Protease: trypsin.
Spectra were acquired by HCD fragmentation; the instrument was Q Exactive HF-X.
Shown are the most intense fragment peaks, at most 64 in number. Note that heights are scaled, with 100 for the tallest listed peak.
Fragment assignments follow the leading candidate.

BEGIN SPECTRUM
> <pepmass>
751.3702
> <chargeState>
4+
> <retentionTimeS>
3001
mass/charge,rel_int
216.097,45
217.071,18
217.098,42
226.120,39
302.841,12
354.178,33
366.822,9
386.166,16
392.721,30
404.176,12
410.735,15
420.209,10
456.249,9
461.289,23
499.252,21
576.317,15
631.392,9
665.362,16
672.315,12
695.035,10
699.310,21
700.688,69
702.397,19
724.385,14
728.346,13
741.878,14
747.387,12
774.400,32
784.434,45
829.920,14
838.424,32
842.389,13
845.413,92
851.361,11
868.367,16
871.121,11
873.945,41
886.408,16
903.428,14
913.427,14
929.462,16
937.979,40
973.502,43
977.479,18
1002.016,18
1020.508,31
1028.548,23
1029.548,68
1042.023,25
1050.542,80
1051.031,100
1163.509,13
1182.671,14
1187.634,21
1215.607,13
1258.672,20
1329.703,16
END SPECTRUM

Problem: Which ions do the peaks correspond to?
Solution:
b2+ 216.097
int PQ 226.120
int PQQ 354.178
b4-H2O+ 386.166
b4+ 404.176
y3+ 461.289
b5-H2O+ 499.252
y4+ 576.317
y12++ 665.362
int PGDDWK 699.310
y19+++ 700.688
y14++ 774.400
y15-NH3++ 829.920
y15++ 838.424
y7+ 845.413
y16++ 873.945
b9+ 903.428
y17-NH3++ 929.462
y17++ 937.979
y8+ 973.502
y18++ 1002.016
y19-NH3++ 1042.023
y19++ 1050.542
y10+ 1187.634
y11+ 1258.672
y12+ 1329.703

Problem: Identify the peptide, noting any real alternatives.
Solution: NTSTINNGTPQQAQSMAATIKPGDDWKK 0.99